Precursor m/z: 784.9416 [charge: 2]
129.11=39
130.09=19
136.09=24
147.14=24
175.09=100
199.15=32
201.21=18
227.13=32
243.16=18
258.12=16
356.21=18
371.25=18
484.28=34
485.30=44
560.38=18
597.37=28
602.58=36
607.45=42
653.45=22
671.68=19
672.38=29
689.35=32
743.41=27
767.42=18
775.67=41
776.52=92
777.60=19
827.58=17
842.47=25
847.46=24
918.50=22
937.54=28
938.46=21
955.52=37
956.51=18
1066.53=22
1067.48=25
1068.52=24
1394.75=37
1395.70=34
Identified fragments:
175.09 → y1+
560.38 → y4+
689.35 → y5+
607.45 → y10++
227.13 → b2+
356.21 → b3+
484.28 → b4+
597.37 → b5+
1394.75 → b12+
743.41 → y6-NH3+
842.47 → y7-NH3+
955.52 → y8-NH3+
199.15 → a2+
775.67 → parent-H2O++
956.51 → y8-NH3+ isotope
1395.70 → b12+ isotope
Candidate peptides:
- LLEQILVAENRDR 99%
Theoretical neutral mass: 1567.8682 Da
Error: +0.3 ppm
Cleavages seen: 7 of 12
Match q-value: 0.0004
From protein: NAD(+) hydrolase SARM1 (SARM1, Q6SZW1)
Location: 147-159
Species: Homo sapiens

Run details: Material from Homo sapiens was analysed. Sample conditions: strain: HEK; material: cell lysate; extract: GFP-Trap immunoprecipitation, on-bead trypsin/LysC digest; time: 2 days after transfection. Peptides were generated by digestion with trypsin. Spectra were acquired by HCD fragmentation; the instrument was Orbitrap Fusion. The fragment scans are low resolution (about ±0.5 m/z).